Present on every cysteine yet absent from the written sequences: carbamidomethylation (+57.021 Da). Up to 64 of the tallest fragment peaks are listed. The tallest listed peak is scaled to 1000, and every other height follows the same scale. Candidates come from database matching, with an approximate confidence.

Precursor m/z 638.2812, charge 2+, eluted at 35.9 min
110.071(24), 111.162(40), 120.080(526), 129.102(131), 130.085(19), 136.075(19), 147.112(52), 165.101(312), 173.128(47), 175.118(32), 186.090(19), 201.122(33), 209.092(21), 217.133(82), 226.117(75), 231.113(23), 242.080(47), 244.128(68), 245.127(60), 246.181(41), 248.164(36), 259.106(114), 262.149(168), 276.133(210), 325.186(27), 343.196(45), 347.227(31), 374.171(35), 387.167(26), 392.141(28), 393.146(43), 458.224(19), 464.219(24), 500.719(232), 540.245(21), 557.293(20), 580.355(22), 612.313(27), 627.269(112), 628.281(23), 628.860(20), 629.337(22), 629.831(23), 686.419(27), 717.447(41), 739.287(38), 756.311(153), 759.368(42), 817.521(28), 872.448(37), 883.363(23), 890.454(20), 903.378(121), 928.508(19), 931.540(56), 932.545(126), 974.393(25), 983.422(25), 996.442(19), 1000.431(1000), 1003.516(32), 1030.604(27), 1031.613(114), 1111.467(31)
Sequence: FQPFESYDSR (confidence 99%)
Formula: C58H78N14O19; Calculated monoisotopic mass: 1274.5568 Da; Precursor mass error: -7.0 ppm; Share of listed intensity explained: 60%; Backbone bonds with an ion: 6 of 9; Protein's organism: Homo sapiens; Precursor neutral mass: 1274.548 Da; Residues the ladder does not order: F1-Q2, S6-D8
Annotation: 120.08: Imm-F, 136.08: Imm-Y, 175.12: y1, 217.13: int(PF-CO), 226.12: int(QP), 245.13: int(PF), 259.11: b2-NH3, 262.15: y2, 276.13: b2, 374.17: int(PFE), 500.72: y8²⁺, 627.27: y5, 739.29: y6-NH3, 756.31: y6, 903.38: y7, 1000.43: y8, 1111.47: y9-NH3

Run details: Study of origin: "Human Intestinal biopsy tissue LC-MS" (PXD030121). The analysed material came from Homo sapiens. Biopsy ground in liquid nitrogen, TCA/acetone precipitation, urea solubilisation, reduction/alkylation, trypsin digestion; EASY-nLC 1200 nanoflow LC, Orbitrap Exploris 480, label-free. Sample conditions: material: colon biopsy tissue; clinical group: severe ulcerative colitis; treatment: none (no infliximab history). Proteins were cut into peptides with trypsin. Acquired on Orbitrap Exploris 480 with HCD.